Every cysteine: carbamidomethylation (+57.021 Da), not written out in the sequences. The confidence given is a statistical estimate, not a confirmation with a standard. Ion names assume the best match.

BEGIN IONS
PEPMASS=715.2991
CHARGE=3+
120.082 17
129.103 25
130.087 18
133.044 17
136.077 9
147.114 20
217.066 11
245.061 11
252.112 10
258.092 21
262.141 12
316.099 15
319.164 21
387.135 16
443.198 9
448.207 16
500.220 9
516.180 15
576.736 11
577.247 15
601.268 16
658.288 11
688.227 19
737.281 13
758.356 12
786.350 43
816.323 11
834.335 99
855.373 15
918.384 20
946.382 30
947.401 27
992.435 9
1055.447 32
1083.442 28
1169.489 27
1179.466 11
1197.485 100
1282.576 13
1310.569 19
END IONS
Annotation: 129.103 -> y1-H2O | 130.087 -> y1-NH3 | 133.044 -> imm(C(cam)) | 147.114 -> y1 | 217.066 -> a2 | 245.061 -> b2 | 252.112 -> HN internal | 258.092 -> PC internal | 262.141 -> y2 | 319.164 -> y3 | 387.135 -> PCE internal | 443.198 -> b4 | 448.207 -> y4 | 500.220 -> b5 | 516.180 -> PCEE internal | 577.247 -> y5 | 601.268 -> b6 | 658.288 -> b7 | 688.227 -> PCEEGD internal | 737.281 -> y6 | 758.356 -> a8 | 786.350 -> b8 | 816.323 -> y7-H2O | 834.335 -> y7 | 918.384 -> a9 | 946.382 -> b9 | 1055.447 -> a10 | 1083.442 -> b10 | 1169.489 -> a11 | 1179.466 -> b11-H2O | 1197.485 -> b11 | 1282.576 -> a12 | 1310.569 -> b12
Suggested sequence: M[+15.9949]D[-18.0106]VVGTGQCHNIPCEEGDK
Est. probability: 90%
Other contenders: -
Precursor error: -0.7 ppm | Cleavages seen: 16 of 18 | Neutral mass: 2142.875 Da | Order taken from the database: M1-D2

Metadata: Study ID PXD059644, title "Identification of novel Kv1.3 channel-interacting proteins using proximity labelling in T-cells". Organism: Homo sapiens. Conditions of this sample: strain: Jurkat clone E6-1; material: cells; medium: RPMI-1640 with 10% FBS. Protease: trypsin. Spectra were acquired on Q Exactive. The software merged each recognised isotope cluster into one peak at charge 1.